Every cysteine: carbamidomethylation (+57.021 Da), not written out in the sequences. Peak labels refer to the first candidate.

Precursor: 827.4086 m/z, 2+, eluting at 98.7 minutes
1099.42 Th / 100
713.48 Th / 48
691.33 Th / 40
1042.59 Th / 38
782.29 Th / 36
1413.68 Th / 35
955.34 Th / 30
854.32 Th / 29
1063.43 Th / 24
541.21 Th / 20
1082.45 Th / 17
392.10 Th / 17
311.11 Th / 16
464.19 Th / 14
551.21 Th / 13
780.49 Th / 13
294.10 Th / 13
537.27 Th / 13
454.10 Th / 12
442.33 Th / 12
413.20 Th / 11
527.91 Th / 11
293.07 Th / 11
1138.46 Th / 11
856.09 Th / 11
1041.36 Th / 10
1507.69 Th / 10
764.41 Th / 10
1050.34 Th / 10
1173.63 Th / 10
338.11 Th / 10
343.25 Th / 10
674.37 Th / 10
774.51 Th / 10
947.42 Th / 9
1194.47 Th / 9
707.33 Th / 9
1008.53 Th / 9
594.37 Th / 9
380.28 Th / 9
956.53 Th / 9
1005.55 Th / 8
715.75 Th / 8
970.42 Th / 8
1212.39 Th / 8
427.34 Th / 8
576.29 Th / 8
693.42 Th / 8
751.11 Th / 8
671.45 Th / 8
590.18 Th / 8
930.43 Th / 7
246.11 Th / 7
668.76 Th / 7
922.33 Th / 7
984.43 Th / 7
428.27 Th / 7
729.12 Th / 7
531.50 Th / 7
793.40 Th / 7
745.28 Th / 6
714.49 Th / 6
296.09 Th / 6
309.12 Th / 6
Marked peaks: 246.11 (y(2)+ +AR), 691.33 (y(6)+), 854.32 (y(7)+ +Y), 955.34 (y(8)+ +T), 1042.59 (y(9)+ +S), 1099.42 (y(10)+ +G), 1212.39 (y(11)+ +L), 442.33 (b(4)+), 674.37 (y(6)-NH3+), 1082.45 (y(10)-NH3+), 1194.47 (y(11)-H2O+), 311.11 (b(3)-H2O+), 537.27 (b(5)-H2O+), 594.37 (b(6)-H2O+), 1173.63 (b(11)-H2O+), 671.45 (a(7)+), 956.53 (y(8)+ M+1)
Likeliest peptide: LQSLLGSTYNNCGAR
Certainty: almost certain, 99%
Lower-ranked matches: none
Mods: only the fixed ones; Calculated mass: 1652.7941 Da; Precursor mass error: +5.2 ppm; Bonds covered: 7 of 14; Residues the ladder does not order: L1-L4, N10-G13, A14-R15

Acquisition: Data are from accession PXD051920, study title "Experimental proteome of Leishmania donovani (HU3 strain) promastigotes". The specimen is from Leishmania donovani. Recorded for this sample: strain: HU3; material: promastigote cells; time: mid-logarithmic growth phase; medium: RPMI with 10% fetal bovine serum and hemin. The proteins were cleaved with trypsin. Instrument = LTQ Orbitrap Velos. Fragments were measured at unit resolution, so match them within 0.5 m/z.